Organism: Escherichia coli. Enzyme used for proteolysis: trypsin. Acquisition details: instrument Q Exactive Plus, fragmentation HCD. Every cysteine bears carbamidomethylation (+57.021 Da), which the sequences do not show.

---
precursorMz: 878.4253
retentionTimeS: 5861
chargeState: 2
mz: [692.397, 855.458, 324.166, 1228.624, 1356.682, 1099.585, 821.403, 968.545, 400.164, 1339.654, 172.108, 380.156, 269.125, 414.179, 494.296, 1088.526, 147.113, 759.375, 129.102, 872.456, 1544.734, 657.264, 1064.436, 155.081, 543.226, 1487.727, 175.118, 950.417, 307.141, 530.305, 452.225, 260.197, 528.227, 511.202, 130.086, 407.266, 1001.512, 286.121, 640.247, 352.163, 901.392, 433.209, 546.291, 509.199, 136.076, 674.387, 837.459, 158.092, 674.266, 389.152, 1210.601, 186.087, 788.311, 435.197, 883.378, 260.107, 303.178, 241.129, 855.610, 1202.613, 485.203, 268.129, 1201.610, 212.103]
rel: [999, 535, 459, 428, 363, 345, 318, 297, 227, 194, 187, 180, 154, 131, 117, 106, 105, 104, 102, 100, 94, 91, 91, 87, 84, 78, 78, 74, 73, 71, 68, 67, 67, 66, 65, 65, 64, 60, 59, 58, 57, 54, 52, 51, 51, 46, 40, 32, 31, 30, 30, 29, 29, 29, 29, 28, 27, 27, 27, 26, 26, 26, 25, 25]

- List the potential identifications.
  GGPGMQEMLYPTSFLK
Probability: 0.99
Next best: nothing close

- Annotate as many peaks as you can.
  * 147.113 = y1
* 260.197 = y2
* 407.266 = y3
* 494.296 = y4
* 692.397 = y6
* 855.458 = y7
* 968.545 = y8
* 1099.585 = y9
* 1228.624 = y10
* 1356.682 = y11
* 1487.727 = y12
* 1544.734 = y13
* 821.403 = y14 2+
* 212.103 = b3
* 269.125 = b4
* 400.164 = b5
* 528.227 = b6
* 657.264 = b7
* 788.311 = b8
* 901.392 = b9
* 129.102 = y1-H2O
* 130.086 = y1-NH3
* 674.387 = y6-H2O
* 837.459 = y7-H2O
* 1339.654 = y11-NH3
* 511.202 = b6-NH3
* 640.247 = b7-NH3
* 883.378 = b9-H2O
* 241.129 = a4
* 155.081 = internal GP
* 260.107 = internal MQ
* 286.121 = internal PGM
* 389.152 = internal MQE
* 414.179 = internal PGMQ
* 433.209 = internal PTSF
* 543.226 = internal PGMQE
* 546.291 = internal PTSFL
* 674.266 = internal PGMQEM
* 136.076 = immonium Y

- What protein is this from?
  Dihydroxy-acid dehydratase (ilvD, Q8XAV1), residues 485 to 500.